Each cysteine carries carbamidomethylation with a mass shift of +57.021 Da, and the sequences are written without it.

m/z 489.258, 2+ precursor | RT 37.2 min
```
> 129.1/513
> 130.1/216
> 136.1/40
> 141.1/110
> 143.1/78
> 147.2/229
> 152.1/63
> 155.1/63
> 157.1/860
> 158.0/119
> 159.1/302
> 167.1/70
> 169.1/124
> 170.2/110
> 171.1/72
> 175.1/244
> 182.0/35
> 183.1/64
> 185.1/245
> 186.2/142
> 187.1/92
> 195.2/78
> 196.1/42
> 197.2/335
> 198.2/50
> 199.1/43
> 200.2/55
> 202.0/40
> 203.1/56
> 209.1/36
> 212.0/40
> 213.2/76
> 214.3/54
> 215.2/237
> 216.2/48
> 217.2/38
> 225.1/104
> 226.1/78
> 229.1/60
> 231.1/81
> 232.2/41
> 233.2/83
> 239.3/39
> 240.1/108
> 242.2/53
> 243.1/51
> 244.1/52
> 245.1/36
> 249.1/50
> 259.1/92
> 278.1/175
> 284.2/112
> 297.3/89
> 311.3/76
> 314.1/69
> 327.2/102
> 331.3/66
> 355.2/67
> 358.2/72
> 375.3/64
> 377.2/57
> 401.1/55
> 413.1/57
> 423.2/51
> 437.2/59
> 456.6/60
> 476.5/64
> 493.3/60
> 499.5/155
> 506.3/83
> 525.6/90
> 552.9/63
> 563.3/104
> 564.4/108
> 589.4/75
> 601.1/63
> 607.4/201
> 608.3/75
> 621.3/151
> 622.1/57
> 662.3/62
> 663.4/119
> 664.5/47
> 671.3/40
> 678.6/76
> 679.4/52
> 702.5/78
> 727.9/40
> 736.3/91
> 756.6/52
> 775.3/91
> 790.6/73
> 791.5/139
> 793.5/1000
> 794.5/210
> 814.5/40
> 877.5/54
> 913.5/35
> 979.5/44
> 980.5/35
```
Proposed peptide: AIGETMLSR [99%]
Mods: none; Molecular formula: C40H72N12O14S; Intensity explained: 32%; Protein: 4-aminobutyrate aminotransferase (gabT, I7FWM6); Residues: 350-358; Precursor neutral mass: 976.501 Da; Stretches of unproven order: A1-I2, L7-S8
Ions assigned:
- 175.1: y1
- 375.3: y3
- 506.3: y4
- 607.4: y5
- 736.3: y6
- 793.5: y7
- 185.1: b2
- 242.2: b3
- 244.1: y2-H2O
- 358.2: y3-NH3
- 589.4: y5-H2O
- 167.1: b2-H2O
- 157.1: a2
- 775.3: y7-H2O or a8
- 608.3: y5 M+1
- 794.5: y7 M+1

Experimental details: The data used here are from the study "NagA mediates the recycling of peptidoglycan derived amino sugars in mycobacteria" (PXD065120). Sample species: Mycolicibacterium smegmatis. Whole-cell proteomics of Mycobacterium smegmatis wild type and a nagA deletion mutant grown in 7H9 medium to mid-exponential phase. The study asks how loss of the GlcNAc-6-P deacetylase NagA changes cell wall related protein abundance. Sample details: material: whole cells; medium: Middlebrook 7H9; time: mid-exponential phase (OD600 0.8); genotype: wild type. Digested with trypsin. These spectra were measured on Orbitrap Fusion. Fragment tolerance: 0.5 m/z.